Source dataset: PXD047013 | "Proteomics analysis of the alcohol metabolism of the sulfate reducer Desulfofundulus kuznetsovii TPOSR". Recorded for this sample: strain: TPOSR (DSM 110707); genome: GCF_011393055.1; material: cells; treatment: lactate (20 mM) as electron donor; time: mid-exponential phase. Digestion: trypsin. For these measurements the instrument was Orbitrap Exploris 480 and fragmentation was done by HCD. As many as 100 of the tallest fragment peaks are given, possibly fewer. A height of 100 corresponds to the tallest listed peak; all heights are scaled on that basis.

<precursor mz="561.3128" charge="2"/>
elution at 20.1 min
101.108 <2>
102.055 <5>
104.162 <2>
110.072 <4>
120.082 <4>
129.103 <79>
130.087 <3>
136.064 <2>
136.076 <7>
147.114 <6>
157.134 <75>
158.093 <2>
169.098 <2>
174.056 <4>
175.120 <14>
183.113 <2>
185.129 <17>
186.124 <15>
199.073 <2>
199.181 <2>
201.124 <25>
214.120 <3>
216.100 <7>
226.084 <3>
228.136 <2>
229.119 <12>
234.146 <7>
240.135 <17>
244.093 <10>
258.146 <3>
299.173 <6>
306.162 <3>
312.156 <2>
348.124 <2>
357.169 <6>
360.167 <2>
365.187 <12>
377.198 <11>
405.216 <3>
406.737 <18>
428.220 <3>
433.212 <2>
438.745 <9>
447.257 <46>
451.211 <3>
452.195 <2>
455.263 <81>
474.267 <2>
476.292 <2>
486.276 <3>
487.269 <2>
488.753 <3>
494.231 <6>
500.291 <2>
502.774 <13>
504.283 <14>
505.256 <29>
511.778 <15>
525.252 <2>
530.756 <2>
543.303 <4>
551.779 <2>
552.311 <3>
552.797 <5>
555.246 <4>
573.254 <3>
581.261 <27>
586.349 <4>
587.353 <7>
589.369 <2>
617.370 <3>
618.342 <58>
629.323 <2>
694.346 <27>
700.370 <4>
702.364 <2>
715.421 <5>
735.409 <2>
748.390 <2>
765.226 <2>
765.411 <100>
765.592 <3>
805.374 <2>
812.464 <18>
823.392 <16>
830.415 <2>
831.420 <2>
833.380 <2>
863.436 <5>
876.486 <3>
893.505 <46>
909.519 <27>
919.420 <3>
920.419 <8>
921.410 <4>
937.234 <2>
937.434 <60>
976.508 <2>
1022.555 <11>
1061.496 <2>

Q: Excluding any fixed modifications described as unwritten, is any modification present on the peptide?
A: No.

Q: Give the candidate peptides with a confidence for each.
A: VEKFLQAMR (99%)

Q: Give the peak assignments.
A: 765.411 y6 | 618.342 y5 | 447.257 y7(2+) | 893.505 y7 | 505.256 y4 | 201.124 a2 | 511.778 y8(2+) | 504.283 b4 | 175.120 y1 | 502.774 y8-H2O(2+) | 229.119 b2 | 1022.555 y8 | 377.198 y3 | 438.745 y7-NH3(2+) | 102.055 imm. E | 552.797 parent-NH3(2+) | 120.082 imm. F | 552.311 parent-H2O(2+) | 486.276 b4-H2O | 306.162 y2 | 876.486 y7-NH3 | 405.216 int EKF | 617.370 b5 | 476.292 a4 | 748.390 y6-NH3 | 589.369 a5 | 101.108 imm. K | 158.093 y1-NH3
Another precursor seems to contribute: NVPPGALGIER, charge 2, m/z 561.82; its peaks: 214.120 b2 | 474.267 y4 | 587.353 y5 | 812.464 y8 | 909.519 y9